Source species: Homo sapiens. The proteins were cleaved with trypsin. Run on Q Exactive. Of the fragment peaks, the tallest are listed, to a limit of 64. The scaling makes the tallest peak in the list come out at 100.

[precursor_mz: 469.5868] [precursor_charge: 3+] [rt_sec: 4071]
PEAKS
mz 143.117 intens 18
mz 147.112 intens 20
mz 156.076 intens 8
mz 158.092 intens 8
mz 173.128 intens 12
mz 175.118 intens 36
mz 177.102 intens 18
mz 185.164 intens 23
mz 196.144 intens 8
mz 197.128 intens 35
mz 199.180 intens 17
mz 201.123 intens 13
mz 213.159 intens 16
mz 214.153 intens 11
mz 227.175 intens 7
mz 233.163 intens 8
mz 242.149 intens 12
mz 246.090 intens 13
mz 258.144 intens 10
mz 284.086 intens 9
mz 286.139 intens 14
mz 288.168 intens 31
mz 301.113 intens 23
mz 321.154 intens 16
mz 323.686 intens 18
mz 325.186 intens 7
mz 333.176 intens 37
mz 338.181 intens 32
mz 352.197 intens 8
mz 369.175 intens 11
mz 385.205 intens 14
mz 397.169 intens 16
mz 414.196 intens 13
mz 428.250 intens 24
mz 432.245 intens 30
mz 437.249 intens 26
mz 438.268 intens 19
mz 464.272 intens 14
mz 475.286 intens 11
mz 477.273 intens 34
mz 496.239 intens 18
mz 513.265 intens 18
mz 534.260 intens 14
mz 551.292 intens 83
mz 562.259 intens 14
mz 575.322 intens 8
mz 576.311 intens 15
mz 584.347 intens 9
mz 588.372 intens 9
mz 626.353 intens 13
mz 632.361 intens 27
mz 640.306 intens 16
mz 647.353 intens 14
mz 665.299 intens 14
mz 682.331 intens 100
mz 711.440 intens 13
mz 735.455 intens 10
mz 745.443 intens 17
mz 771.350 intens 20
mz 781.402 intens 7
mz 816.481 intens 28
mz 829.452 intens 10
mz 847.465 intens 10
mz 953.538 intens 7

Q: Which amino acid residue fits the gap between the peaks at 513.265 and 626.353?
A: A difference of 113.088 is observed; it matches leucine or isoleucine (L/I), residue mass 113.084.

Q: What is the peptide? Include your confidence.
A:
  VLQGDLVMNVYR (prob. 99%)

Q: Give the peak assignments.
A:
* 158.092 = y1-NH3
* 175.118 = y1
* 185.164 = a2
* 213.159 = b2
* 286.139 = int(GDL)
* 301.113 = int(QGD)
* 321.154 = y2-NH3
* 338.181 = y2
* 385.205 = int(GDLV)
* 414.196 = int(LQGD)
* 437.249 = y3
* 496.239 = b5-NH3
* 513.265 = b5
* 534.260 = y4-NH3
* 551.292 = y4
* 626.353 = b6
* 665.299 = y5-NH3
* 682.331 = y5
* 781.402 = y6